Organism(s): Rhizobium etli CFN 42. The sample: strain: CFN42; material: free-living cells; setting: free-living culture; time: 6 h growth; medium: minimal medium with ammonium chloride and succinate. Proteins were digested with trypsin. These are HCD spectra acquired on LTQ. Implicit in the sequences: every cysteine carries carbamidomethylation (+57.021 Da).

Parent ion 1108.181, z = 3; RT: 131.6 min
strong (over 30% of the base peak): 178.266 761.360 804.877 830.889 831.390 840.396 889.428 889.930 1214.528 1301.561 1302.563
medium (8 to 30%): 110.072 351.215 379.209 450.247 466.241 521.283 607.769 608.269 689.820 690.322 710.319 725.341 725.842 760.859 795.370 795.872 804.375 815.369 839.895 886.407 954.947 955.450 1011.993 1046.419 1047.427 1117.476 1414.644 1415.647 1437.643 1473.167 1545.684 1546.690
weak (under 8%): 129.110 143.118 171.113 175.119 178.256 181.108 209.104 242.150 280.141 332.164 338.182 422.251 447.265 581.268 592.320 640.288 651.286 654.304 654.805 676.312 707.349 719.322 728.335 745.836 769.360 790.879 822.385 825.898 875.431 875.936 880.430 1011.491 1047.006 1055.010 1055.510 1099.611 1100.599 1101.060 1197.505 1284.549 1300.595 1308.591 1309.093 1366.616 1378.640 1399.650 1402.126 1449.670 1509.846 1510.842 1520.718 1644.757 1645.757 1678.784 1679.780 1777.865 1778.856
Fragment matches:
| m/z | ion |
|---|---|
| 175.119 | y1 |
| 338.182 | y2 |
| 466.241 | y3 |
| 581.268 | y4 |
| 728.335 | y5 |
| 815.369 | y6 |
| 886.407 | y7 |
| 1117.476 | y9 |
| 1214.528 | y10 |
| 607.769 | y10^2 |
| 1301.561 | y11 |
| 651.286 | y11^2 |
| 1414.644 | y12 |
| 1545.684 | y13 |
| 1644.757 | y14 |
| 1308.591 | y24^2 |
| 171.113 | b2 |
| 242.150 | b3 |
| 379.209 | b4 |
| 450.247 | b5 |
| 521.283 | b6 |
| 592.320 | b7 |
| 707.349 | b8 |
| 654.304 | b13^2 |
| 1378.640 | b14 |
| 689.820 | b14^2 |
| 1449.670 | b15 |
| 725.341 | b15^2 |
| 1520.718 | b16 |
| 760.859 | b16^2 |
| 804.375 | b17^2 |
| 1678.784 | b18 |
| 839.895 | b18^2 |
| 1777.865 | b19 |
| 889.428 | b19^2 |
| 954.947 | b20^2 |
| 1011.491 | b21^2 |
| 1055.010 | b22^2 |
| 1197.505 | y10-17 |
| 795.370 | b17-18^2 |
| 830.889 | b18-18^2 |
| 880.430 | b19-18^2 |
| 143.118 | a2 |
| 351.215 | a4 |
| 422.251 | a5 |
| 181.108 | internal-AH-28 |
| 209.104 | internal-AH |
| 280.141 | internal-AHA |
| 332.164 | internal-MLS |
| 110.072 | imm(H) |
| 608.269 | y10^2 13C |
| 654.805 | b13^2 13C |
| 690.322 | b14^2 13C |
| 725.842 | b15^2 13C |
| 761.360 | b16^2 13C |
| 795.872 | b17-18^2 13C |
| 804.877 | b17^2 13C |
| 831.390 | b18-18^2 13C |
| 840.396 | b18^2 13C |
| 889.930 | b19^2 13C |
| 1011.993 | b21^2 13C |
| 1055.510 | b22^2 13C |
| 1302.563 | y11 13C |
| 1309.093 | y24^2 13C |
| 1415.647 | y12 13C |
| 1546.690 | y13 13C |
| 1645.757 | y14 13C |
| 1679.780 | b18 13C |
| 1778.856 | b19 13C |
Assignment: AVAHAAADAERDEAAASAVMLSPACASFDQYR
Estimated confidence: 99%
Close rivals: none close
Modified residues: only the fixed ones; Formula: C139H216N42O49S2; Theoretical neutral mass: 3321.5143 Da; Explained intensity: 82%; Bonds covered: 25 of 31; From protein: UDP-N-acetylmuramoylalanine--D-glutamate ligase (murD, Q2K6B9); Residues: 409-440; Protein's organism: Rhizobium etli